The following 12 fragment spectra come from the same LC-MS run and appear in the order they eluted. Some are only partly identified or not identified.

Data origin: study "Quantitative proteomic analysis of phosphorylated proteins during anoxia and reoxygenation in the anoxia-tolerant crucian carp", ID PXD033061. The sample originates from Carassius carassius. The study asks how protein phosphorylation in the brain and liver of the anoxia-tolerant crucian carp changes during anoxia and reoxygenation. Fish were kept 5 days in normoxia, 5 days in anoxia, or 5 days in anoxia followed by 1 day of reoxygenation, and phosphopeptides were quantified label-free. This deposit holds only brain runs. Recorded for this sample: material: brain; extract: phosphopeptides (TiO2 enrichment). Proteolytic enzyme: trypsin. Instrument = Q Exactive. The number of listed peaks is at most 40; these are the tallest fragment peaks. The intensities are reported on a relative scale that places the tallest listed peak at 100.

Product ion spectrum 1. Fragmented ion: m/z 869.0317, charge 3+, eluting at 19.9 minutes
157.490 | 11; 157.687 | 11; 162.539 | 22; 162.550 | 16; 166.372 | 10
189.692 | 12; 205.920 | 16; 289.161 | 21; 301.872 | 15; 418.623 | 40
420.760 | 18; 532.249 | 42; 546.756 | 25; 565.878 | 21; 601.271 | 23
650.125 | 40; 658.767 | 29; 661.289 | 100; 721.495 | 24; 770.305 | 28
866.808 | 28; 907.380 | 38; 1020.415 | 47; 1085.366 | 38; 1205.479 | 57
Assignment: KANLGDEEGNEDQGQNNMENENR
Assignment confidence: fairly confident
Matched peaks:
157.490 | 11 <?>; 157.687 | 11 <?>; 162.539 | 22 <?>; 162.550 | 16 <?>; 166.372 | 10 <?>
189.692 | 12 <?>; 205.920 | 16 <?>; 289.161 | 21 <y2>; 301.872 | 15 <?>; 418.623 | 40 <?>
420.760 | 18 <?>; 532.249 | 42 <y4>; 546.756 | 25 <?>; 565.878 | 21 <?>; 601.271 | 23 <?>
650.125 | 40 <?>; 658.767 | 29 <y11-NH3^2+>; 661.289 | 100 <y5>; 721.495 | 24 <?>; 770.305 | 28 <?>
866.808 | 28 <?>; 907.380 | 38 <b17^2+>; 1020.415 | 47 <y8>; 1085.366 | 38 <?>; 1205.479 | 57 <?>

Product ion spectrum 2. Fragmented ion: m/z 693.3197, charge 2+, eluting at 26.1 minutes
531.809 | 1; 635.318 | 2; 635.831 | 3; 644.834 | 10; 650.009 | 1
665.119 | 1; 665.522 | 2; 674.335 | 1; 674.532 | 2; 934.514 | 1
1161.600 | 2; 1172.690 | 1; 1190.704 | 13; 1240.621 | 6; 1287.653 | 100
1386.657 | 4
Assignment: GSFRGGLSGS[Phospho]PQR
Assignment confidence: doubtful
Next best: GSFRGGLS[Phospho]GSPQR, doubtful; GS[Phospho]FRGGLSGSPQR, doubtful
Matched peaks (best match): none

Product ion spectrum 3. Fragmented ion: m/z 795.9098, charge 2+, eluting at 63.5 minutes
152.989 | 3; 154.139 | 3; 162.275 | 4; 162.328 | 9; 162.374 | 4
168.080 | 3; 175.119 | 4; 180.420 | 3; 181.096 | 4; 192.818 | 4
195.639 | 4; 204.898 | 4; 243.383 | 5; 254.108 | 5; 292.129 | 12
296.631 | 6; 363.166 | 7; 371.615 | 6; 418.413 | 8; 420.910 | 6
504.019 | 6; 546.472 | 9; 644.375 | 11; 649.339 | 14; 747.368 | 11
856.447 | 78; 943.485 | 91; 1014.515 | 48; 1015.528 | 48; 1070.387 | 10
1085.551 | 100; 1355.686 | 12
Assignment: ITYQAASPDEGALVR
Assignment confidence: fairly confident
Matched peaks:
152.989 | 3 <?>; 154.139 | 3 <?>; 162.275 | 4 <?>; 162.328 | 9 <?>; 162.374 | 4 <?>
168.080 | 3 <?>; 175.119 | 4 <y1>; 180.420 | 3 <?>; 181.096 | 4 <?>; 192.818 | 4 <?>
195.639 | 4 <?>; 204.898 | 4 <?>; 243.383 | 5 <?>; 254.108 | 5 <?>; 292.129 | 12 <internal YQ>
296.631 | 6 <?>; 363.166 | 7 <internal YQA>; 371.615 | 6 <?>; 418.413 | 8 <?>; 420.910 | 6 <?>
504.019 | 6 <?>; 546.472 | 9 <?>; 644.375 | 11 <y6>; 649.339 | 14 <?>; 747.368 | 11 <?>
856.447 | 78 <y8>; 943.485 | 91 <y9>; 1014.515 | 48 <y10>; 1015.528 | 48 <?>; 1070.387 | 10 <?>
1085.551 | 100 <y11>; 1355.686 | 12 <?>

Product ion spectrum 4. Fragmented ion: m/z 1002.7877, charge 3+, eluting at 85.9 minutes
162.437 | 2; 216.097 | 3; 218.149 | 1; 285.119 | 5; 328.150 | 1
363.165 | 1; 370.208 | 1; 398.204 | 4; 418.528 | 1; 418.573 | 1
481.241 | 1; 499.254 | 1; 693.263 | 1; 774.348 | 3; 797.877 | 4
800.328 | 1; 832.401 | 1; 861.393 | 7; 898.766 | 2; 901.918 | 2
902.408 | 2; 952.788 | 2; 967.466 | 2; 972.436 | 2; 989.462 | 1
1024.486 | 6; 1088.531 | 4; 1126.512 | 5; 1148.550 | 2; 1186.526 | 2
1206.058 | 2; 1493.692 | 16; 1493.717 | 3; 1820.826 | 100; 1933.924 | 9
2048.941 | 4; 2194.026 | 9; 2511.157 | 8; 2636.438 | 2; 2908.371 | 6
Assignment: SQS[Phospho]LTNTFNIPETPAAQHQSPSQDEAK
Assignment confidence: fairly confident
Next best: S[Phospho]QSLTNTFNIPETPAAQHQSPSQDEAK, doubtful
Matched peaks (best match):
162.437 | 2 <?>; 216.097 | 3 <b2>; 218.149 | 1 <y2>; 285.119 | 5 <b3-H3PO4>; 328.150 | 1 <internal PET>
363.165 | 1 <internal NTF>; 370.208 | 1 <?>; 398.204 | 4 <b4-H3PO4>; 418.528 | 1 <?>; 418.573 | 1 <?>
481.241 | 1 <?>; 499.254 | 1 <b5-H3PO4>; 693.263 | 1 <b6-H2O>; 774.348 | 3 <?>; 797.877 | 4 <y15^2+>
800.328 | 1 <?>; 832.401 | 1 <?>; 861.393 | 7 <y8>; 898.766 | 2 <?>; 901.918 | 2 <y17-H2O^2+>
902.408 | 2 <y17-NH3^2+>; 952.788 | 2 <?>; 967.466 | 2 <y18^2+>; 972.436 | 2 <y9-NH3>; 989.462 | 1 <y9>
1024.486 | 6 <y19^2+>; 1088.531 | 4 <b10-H3PO4>; 1126.512 | 5 <y10>; 1148.550 | 2 <y21^2+>; 1186.526 | 2 <b10>
1206.058 | 2 <?>; 1493.692 | 16 <y14>; 1493.717 | 3 <?>; 1820.826 | 100 <y17>; 1933.924 | 9 <y18>
2048.941 | 4 <?>; 2194.026 | 9 <?>; 2511.157 | 8 <y23>; 2636.438 | 2 <?>; 2908.371 | 6 <?>

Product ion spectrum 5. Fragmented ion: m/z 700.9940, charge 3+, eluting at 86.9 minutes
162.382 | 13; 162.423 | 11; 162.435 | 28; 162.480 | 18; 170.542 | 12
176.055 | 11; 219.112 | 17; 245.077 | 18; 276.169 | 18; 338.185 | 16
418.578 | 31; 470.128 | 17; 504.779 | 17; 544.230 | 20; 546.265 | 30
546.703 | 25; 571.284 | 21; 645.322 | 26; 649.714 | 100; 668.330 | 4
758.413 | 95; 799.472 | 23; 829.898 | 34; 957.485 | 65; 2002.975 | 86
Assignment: KFS[Phospho]AAC[Carbamidomethyl]NFSHILVNQER
Assignment confidence: leaning
Next best: KFSAAC[Carbamidomethyl]NFS[Phospho]HILVNQER, doubtful
Matched peaks (best match):
162.382 | 13 <?>; 162.423 | 11 <?>; 162.435 | 28 <?>; 162.480 | 18 <?>; 170.542 | 12 <?>
176.055 | 11 <?>; 219.112 | 17 <?>; 245.077 | 18 <?>; 276.169 | 18 <b2>; 338.185 | 16 <?>
418.578 | 31 <?>; 470.128 | 17 <?>; 504.779 | 17 <y8^2+>; 544.230 | 20 <?>; 546.265 | 30 <y4>
546.703 | 25 <?>; 571.284 | 21 <?>; 645.322 | 26 <y5>; 649.714 | 100 <?>; 668.330 | 4 <precursor-H3PO4^3+>
758.413 | 95 <y6>; 799.472 | 23 <?>; 829.898 | 34 <y14^2+>; 957.485 | 65 <?>; 2002.975 | 86 <?>

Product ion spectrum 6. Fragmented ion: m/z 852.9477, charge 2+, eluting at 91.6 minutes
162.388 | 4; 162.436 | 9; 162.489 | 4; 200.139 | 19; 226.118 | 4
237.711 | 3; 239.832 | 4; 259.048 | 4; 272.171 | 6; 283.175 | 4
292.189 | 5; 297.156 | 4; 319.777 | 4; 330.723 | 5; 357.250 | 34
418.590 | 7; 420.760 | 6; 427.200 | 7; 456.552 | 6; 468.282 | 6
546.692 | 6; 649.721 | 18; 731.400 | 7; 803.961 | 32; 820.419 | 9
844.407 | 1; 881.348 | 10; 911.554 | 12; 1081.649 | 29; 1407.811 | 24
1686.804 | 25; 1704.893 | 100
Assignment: AKT[Phospho]QDGIALEIQPLK
Assignment confidence: fairly confident
Matched peaks:
162.388 | 4 <?>; 162.436 | 9 <?>; 162.489 | 4 <?>; 200.139 | 19 <b2>; 226.118 | 4 <?>
237.711 | 3 <?>; 239.832 | 4 <?>; 259.048 | 4 <?>; 272.171 | 6 <?>; 283.175 | 4 <b3-H3PO4>
292.189 | 5 <?>; 297.156 | 4 <?>; 319.777 | 4 <?>; 330.723 | 5 <?>; 357.250 | 34 <y3>
418.590 | 7 <?>; 420.760 | 6 <y7^2+>; 427.200 | 7 <?>; 456.552 | 6 <?>; 468.282 | 6 <y4-NH3>
546.692 | 6 <?>; 649.721 | 18 <?>; 731.400 | 7 <?>; 803.961 | 32 <precursor-H3PO4^2+>; 820.419 | 9 <?>
844.407 | 1 <?>; 881.348 | 10 <?>; 911.554 | 12 <y8>; 1081.649 | 29 <y10>; 1407.811 | 24 <?>
1686.804 | 25 <?>; 1704.893 | 100 <precursor>

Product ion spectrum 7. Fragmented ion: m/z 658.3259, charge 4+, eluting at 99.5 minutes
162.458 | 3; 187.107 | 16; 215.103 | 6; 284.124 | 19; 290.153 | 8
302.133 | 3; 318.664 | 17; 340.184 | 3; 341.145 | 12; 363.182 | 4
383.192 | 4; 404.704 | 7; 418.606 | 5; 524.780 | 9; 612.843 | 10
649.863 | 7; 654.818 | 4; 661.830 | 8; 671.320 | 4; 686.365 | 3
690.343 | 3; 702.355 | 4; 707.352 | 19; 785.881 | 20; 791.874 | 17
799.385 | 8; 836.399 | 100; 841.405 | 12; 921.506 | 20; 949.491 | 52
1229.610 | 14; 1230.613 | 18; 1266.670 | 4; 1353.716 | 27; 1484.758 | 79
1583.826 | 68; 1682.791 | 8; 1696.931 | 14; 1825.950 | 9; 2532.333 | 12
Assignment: ARVDHGAEIVMEALRLS[Phospho]GGTSPQR
Assignment confidence: tentative
Next best: ARVDHGAEIVMEALRLSGGTS[Phospho]PQR, doubtful
Matched peaks (best match):
162.458 | 3 <?>; 187.107 | 16 <internal VD-CO>; 215.103 | 6 <internal VD>; 284.124 | 19 <?>; 290.153 | 8 <b5^2+>
302.133 | 3 <?>; 318.664 | 17 <b6^2+>; 340.184 | 3 <?>; 341.145 | 12 <?>; 363.182 | 4 <?>
383.192 | 4 <?>; 404.704 | 7 <?>; 418.606 | 5 <?>; 524.780 | 9 <b10^2+>; 612.843 | 10 <y12-H3PO4^2+>
649.863 | 7 <?>; 654.818 | 4 <b12^2+>; 661.830 | 8 <y12^2+>; 671.320 | 4 <?>; 686.365 | 3 <?>
690.343 | 3 <b13^2+>; 702.355 | 4 <y7>; 707.352 | 19 <b7>; 785.881 | 20 <?>; 791.874 | 17 <y14^2+>
799.385 | 8 <?>; 836.399 | 100 <b8>; 841.405 | 12 <y15^2+>; 921.506 | 20 <?>; 949.491 | 52 <b9>
1229.610 | 14 <?>; 1230.613 | 18 <?>; 1266.670 | 4 <?>; 1353.716 | 27 <y13-H3PO4>; 1484.758 | 79 <y14-H3PO4>
1583.826 | 68 <y15-H3PO4>; 1682.791 | 8 <?>; 1696.931 | 14 <y16-H3PO4>; 1825.950 | 9 <y17-H3PO4>; 2532.333 | 12 <?>

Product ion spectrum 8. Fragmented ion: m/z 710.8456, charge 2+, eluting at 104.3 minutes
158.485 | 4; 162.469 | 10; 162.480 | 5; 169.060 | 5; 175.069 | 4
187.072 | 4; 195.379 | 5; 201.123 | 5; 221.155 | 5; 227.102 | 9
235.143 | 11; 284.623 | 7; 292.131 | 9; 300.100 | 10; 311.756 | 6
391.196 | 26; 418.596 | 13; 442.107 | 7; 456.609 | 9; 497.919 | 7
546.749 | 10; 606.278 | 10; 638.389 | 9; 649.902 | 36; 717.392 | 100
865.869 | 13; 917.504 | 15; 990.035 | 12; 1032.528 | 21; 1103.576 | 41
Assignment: EGMADSLPSLC[Carbamidomethyl]LK
Assignment confidence: fairly confident
Matched peaks:
158.485 | 4 <?>; 162.469 | 10 <?>; 162.480 | 5 <?>; 169.060 | 5 <b2-H2O>; 175.069 | 4 <?>
187.072 | 4 <b2>; 195.379 | 5 <?>; 201.123 | 5 <internal SL>; 221.155 | 5 <?>; 227.102 | 9 <?>
235.143 | 11 <?>; 284.623 | 7 <?>; 292.131 | 9 <?>; 300.100 | 10 <b3-H2O>; 311.756 | 6 <?>
391.196 | 26 <?>; 418.596 | 13 <?>; 442.107 | 7 <?>; 456.609 | 9 <?>; 497.919 | 7 <?>
546.749 | 10 <?>; 606.278 | 10 <?>; 638.389 | 9 <?>; 649.902 | 36 <?>; 717.392 | 100 <y6>
865.869 | 13 <?>; 917.504 | 15 <y8>; 990.035 | 12 <?>; 1032.528 | 21 <y9>; 1103.576 | 41 <y10>

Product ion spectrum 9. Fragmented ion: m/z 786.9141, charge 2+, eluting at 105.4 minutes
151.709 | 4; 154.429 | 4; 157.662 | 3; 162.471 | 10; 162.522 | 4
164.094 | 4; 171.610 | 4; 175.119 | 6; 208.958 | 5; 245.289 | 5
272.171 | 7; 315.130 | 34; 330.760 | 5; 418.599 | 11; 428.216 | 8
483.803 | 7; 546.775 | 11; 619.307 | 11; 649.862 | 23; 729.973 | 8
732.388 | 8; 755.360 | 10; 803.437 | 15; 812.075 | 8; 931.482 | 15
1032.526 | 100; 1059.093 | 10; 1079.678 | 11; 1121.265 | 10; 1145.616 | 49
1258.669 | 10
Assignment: GEQLLTQAITEVDR
Assignment confidence: confident
Matched peaks:
151.709 | 4 <?>; 154.429 | 4 <?>; 157.662 | 3 <?>; 162.471 | 10 <?>; 162.522 | 4 <?>
164.094 | 4 <?>; 171.610 | 4 <?>; 175.119 | 6 <y1>; 208.958 | 5 <?>; 245.289 | 5 <?>
272.171 | 7 <?>; 315.130 | 34 <b3>; 330.760 | 5 <?>; 418.599 | 11 <?>; 428.216 | 8 <b4>
483.803 | 7 <?>; 546.775 | 11 <?>; 619.307 | 11 <y5>; 649.862 | 23 <?>; 729.973 | 8 <?>
732.388 | 8 <y6>; 755.360 | 10 <?>; 803.437 | 15 <y7>; 812.075 | 8 <?>; 931.482 | 15 <y8>
1032.526 | 100 <y9>; 1059.093 | 10 <?>; 1079.678 | 11 <?>; 1121.265 | 10 <?>; 1145.616 | 49 <y10>
1258.669 | 10 <?>

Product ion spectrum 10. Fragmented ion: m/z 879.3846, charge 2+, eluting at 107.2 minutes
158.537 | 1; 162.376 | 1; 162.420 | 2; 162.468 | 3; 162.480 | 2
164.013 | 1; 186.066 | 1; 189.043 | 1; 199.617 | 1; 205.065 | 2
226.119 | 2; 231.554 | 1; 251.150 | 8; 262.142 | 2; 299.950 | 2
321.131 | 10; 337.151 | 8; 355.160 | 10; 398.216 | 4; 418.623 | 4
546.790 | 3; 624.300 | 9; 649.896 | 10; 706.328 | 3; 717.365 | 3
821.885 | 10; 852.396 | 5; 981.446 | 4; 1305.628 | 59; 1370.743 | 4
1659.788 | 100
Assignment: [Acetyl]-S[Phospho]DKPNLEEVTNFDK
Assignment confidence: fairly confident
Matched peaks:
158.537 | 1 <?>; 162.376 | 1 <?>; 162.420 | 2 <?>; 162.468 | 3 <?>; 162.480 | 2 <?>
164.013 | 1 <?>; 186.066 | 1 <?>; 189.043 | 1 <?>; 199.617 | 1 <?>; 205.065 | 2 <?>
226.119 | 2 <?>; 231.554 | 1 <?>; 251.150 | 8 <?>; 262.142 | 2 <y2>; 299.950 | 2 <?>
321.131 | 10 <?>; 337.151 | 8 <?>; 355.160 | 10 <b3-H3PO4>; 398.216 | 4 <?>; 418.623 | 4 <?>
546.790 | 3 <?>; 624.300 | 9 <y5>; 649.896 | 10 <?>; 706.328 | 3 <y6-NH3>; 717.365 | 3 <y12^2+>
821.885 | 10 <?>; 852.396 | 5 <y7>; 981.446 | 4 <y8>; 1305.628 | 59 <y11>; 1370.743 | 4 <?>
1659.788 | 100 <?>

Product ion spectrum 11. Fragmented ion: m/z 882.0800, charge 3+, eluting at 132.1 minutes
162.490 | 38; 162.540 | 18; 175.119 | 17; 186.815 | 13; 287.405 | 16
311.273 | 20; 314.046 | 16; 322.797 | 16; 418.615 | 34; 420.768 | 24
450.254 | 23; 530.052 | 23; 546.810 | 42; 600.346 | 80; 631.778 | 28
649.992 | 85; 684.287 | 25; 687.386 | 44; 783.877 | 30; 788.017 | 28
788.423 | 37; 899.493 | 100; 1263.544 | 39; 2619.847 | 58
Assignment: S[Phospho]PSRPAAMSLPSFSSSWTSPISQR
Assignment confidence: leaning
Next best: SPSRPAAMS[Phospho]LPSFSSSWTSPISQR, doubtful; SPS[Phospho]RPAAMSLPSFSSSWTSPISQR, doubtful
Matched peaks (best match):
162.490 | 38 <?>; 162.540 | 18 <?>; 175.119 | 17 <y1>; 186.815 | 13 <?>; 287.405 | 16 <?>
311.273 | 20 <?>; 314.046 | 16 <?>; 322.797 | 16 <?>; 418.615 | 34 <?>; 420.768 | 24 <?>
450.254 | 23 <?>; 530.052 | 23 <?>; 546.810 | 42 <?>; 600.346 | 80 <y5>; 631.778 | 28 <b12^2+>
649.992 | 85 <?>; 684.287 | 25 <?>; 687.386 | 44 <y6>; 783.877 | 30 <y14^2+>; 788.017 | 28 <?>
788.423 | 37 <y7>; 899.493 | 100 <?>; 1263.544 | 39 <?>; 2619.847 | 58 <?>

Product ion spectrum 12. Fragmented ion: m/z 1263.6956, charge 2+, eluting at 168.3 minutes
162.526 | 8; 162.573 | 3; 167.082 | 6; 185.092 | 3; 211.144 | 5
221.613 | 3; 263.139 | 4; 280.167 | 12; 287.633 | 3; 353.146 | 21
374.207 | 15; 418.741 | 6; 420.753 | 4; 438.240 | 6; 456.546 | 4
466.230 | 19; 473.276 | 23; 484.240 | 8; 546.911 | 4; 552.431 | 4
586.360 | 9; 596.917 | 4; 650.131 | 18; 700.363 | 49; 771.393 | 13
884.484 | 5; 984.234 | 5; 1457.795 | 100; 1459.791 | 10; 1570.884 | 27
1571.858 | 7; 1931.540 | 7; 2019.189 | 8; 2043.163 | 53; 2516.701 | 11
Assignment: ADPSIPLYVLPLYSLLAPEQQAK
Assignment confidence: fairly confident
Matched peaks:
162.526 | 8 <?>; 162.573 | 3 <?>; 167.082 | 6 <internal PS-H2O>; 185.092 | 3 <internal PS>; 211.144 | 5 <internal IP>
221.613 | 3 <?>; 263.139 | 4 <internal YV>; 280.167 | 12 <?>; 287.633 | 3 <?>; 353.146 | 21 <b4-H2O>
374.207 | 15 <internal PLY>; 418.741 | 6 <?>; 420.753 | 4 <?>; 438.240 | 6 <?>; 456.546 | 4 <?>
466.230 | 19 <b5-H2O>; 473.276 | 23 <internal PLYV>; 484.240 | 8 <b5>; 546.911 | 4 <?>; 552.431 | 4 <?>
586.360 | 9 <internal PLYVL>; 596.917 | 4 <?>; 650.131 | 18 <?>; 700.363 | 49 <y6>; 771.393 | 13 <y7>
884.484 | 5 <y8>; 984.234 | 5 <?>; 1457.795 | 100 <y13>; 1459.791 | 10 <?>; 1570.884 | 27 <y14>
1571.858 | 7 <?>; 1931.540 | 7 <?>; 2019.189 | 8 <?>; 2043.163 | 53 <y18>; 2516.701 | 11 <?>